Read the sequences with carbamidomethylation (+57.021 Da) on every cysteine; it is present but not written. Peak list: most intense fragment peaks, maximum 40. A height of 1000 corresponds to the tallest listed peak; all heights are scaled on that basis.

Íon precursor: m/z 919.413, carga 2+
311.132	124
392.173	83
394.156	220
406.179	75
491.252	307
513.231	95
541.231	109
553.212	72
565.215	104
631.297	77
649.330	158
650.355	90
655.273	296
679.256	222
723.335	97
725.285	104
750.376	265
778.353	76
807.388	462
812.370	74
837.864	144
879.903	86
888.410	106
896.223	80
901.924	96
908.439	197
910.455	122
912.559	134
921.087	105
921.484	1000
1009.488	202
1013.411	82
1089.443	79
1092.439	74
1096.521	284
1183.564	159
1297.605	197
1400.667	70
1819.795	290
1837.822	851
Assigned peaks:
y4 491.252
y6 +GT 649.330
y7 +T 750.376
y8 +G 807.388
y9 +T 908.439
y10 +T 1009.488
y11 +S 1096.521
y12 +S 1183.564
y13 +N 1297.605
b3 +YTE 394.156
b4 +F 541.231
b5 +N 655.273
y15-H2O^2+ 778.353
b6-NH3 725.285
b9-H2O 1013.411
a4 513.231
parent 1837.822
Peptide call: YTEFNSSTTGTGTSQTR
Assignment confidence: 0.99
Chemical formula: C75H116N22O32
Monoisotopic mass: 1836.8126 Da
Intensity explained: 54%
Source protein: Adhesion G protein-coupled receptor E5 (Adgre5, Q9Z0M6)
Organism: Mus musculus

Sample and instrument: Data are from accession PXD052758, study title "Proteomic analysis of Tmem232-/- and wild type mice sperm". The origin of the sample is Mus musculus. Conditions of this sample: material: sperm from caudal epididymis; time: 8 weeks old; multiplexed genotypes: Tmem232 knockout and wild type. Protein cleavage by trypsin. Source instrument: timsTOF Pro. Note that fragments of known charge are reported as if singly charged.